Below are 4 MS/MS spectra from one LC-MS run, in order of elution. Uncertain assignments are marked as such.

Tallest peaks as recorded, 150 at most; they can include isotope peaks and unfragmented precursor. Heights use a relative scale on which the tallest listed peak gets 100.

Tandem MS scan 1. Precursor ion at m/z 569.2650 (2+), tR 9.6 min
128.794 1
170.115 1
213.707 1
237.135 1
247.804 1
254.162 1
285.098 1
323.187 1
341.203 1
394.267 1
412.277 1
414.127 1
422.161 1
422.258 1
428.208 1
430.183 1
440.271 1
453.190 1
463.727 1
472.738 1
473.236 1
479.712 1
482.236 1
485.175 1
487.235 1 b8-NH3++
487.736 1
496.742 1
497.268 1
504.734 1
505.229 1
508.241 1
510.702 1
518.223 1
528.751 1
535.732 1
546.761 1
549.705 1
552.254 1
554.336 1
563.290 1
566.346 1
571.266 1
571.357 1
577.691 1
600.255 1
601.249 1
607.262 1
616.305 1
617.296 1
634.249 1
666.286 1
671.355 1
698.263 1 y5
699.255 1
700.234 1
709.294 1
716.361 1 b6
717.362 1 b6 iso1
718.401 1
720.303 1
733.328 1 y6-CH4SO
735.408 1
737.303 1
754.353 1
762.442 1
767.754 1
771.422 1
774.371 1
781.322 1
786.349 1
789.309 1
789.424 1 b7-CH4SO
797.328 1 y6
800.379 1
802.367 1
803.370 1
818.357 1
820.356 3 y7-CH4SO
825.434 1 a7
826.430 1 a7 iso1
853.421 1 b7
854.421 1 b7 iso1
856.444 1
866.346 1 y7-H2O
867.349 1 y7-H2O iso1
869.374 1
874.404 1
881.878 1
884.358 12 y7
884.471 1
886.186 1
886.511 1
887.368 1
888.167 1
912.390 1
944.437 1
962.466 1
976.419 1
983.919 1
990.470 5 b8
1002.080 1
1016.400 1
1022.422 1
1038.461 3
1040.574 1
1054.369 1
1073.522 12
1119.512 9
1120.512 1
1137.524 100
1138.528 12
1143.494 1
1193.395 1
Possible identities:
1. [Delta:H(2)C(2)]-VKSVEM[Oxidation]HHE (confidence 40%)
2. something else (confidence 60%)

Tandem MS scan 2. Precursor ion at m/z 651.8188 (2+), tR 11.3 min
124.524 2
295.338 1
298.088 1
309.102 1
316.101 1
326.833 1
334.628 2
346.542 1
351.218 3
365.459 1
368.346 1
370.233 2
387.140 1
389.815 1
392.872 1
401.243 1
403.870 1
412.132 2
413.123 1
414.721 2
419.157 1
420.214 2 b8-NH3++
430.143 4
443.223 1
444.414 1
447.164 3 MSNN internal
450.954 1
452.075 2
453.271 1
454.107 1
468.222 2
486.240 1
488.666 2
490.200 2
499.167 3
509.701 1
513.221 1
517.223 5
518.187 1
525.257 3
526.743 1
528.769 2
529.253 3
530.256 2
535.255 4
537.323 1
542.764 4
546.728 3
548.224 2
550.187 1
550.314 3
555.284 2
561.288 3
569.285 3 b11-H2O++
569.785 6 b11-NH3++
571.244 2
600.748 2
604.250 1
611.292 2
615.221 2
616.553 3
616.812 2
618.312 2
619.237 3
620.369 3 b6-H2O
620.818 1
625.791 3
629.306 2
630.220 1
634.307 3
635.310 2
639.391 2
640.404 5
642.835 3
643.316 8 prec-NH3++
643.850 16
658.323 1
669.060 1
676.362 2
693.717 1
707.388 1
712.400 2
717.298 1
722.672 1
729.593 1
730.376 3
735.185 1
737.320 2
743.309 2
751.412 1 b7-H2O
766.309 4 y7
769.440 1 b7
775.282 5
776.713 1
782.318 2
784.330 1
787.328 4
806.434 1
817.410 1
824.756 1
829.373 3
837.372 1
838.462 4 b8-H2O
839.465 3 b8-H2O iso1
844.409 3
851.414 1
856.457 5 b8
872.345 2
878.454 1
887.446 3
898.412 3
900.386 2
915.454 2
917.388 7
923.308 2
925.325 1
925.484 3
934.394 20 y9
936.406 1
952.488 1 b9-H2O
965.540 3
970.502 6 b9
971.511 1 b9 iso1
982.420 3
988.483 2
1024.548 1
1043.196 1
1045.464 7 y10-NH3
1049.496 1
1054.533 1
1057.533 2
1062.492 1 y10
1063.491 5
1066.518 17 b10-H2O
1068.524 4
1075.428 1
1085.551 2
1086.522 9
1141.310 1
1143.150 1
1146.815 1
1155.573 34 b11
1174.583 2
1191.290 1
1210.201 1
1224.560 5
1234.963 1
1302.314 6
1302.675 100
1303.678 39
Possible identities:
1. [Acetyl]-VVKPATMSNNAE (confidence 40%)
2. something else (confidence 60%)

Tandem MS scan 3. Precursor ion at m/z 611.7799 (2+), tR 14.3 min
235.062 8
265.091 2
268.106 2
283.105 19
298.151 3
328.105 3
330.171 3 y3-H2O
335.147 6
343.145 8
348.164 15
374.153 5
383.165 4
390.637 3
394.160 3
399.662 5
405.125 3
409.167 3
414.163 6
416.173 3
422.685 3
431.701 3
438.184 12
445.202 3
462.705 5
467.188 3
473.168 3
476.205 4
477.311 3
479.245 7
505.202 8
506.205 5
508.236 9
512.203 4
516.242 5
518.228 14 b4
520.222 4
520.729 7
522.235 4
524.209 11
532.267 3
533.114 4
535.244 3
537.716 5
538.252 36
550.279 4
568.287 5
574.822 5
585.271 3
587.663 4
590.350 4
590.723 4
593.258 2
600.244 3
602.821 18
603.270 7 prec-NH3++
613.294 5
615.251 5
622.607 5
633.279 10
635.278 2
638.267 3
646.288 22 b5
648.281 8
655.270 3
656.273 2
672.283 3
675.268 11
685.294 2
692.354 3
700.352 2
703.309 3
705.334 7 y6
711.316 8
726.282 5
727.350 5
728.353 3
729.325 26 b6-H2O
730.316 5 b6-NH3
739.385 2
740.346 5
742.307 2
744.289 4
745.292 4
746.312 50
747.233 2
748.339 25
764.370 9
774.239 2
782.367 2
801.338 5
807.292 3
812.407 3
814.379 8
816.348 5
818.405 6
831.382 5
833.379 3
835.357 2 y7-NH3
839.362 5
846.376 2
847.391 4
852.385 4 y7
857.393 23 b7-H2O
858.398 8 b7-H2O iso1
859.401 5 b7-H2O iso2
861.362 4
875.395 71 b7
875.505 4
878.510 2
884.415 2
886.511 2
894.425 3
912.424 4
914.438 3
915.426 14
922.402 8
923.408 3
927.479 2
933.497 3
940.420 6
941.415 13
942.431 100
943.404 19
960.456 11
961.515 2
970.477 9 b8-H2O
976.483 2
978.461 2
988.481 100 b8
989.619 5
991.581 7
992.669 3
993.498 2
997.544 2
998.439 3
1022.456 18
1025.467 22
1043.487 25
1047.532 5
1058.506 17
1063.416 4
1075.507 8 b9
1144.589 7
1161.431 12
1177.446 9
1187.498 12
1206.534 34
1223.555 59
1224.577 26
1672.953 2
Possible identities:
1. [Acetyl]-LSQM[Oxidation]QTQISE (confidence 70%)
2. something else (confidence 30%)

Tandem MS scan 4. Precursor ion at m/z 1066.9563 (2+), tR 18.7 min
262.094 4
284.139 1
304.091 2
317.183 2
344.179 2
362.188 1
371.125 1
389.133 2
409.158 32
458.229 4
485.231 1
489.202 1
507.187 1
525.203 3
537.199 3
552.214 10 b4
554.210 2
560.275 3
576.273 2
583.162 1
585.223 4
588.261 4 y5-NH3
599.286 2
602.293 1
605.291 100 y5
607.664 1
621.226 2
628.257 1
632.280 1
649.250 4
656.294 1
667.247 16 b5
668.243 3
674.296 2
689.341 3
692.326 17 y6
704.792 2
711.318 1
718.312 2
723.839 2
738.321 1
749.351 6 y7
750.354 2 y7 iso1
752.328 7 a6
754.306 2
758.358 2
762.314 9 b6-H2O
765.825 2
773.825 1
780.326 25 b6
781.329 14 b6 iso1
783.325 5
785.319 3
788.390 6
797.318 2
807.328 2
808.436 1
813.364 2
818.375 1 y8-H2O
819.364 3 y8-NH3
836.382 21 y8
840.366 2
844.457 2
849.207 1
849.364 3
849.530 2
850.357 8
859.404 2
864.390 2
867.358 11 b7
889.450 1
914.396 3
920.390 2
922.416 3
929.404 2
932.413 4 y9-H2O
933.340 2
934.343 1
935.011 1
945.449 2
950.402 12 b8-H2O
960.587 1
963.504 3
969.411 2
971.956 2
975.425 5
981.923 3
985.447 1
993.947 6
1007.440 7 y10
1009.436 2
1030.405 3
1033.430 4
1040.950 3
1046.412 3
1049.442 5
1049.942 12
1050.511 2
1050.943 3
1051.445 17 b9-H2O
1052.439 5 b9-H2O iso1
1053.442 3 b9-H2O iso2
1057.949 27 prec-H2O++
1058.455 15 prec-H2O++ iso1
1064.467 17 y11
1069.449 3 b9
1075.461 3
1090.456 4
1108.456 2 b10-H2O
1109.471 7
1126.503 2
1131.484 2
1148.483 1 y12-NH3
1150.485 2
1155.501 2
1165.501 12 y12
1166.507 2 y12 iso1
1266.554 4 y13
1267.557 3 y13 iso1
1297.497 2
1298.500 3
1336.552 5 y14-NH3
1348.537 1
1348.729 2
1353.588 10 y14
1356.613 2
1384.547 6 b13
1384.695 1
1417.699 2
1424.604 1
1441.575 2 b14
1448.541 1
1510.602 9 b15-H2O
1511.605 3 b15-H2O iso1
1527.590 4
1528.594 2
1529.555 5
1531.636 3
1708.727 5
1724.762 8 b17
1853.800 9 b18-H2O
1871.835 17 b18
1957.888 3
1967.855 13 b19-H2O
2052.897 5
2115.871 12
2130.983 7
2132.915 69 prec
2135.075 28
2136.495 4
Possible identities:
1. [Acetyl]-AM[Oxidation]QYDLSTTGGNSGSPVFNE (confidence 50%)
2. something else (confidence 50%)

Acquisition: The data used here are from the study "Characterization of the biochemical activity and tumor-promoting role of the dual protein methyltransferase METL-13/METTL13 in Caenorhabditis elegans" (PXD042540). The sample was taken from Caenorhabditis elegans. Digestion protease: Glu-C.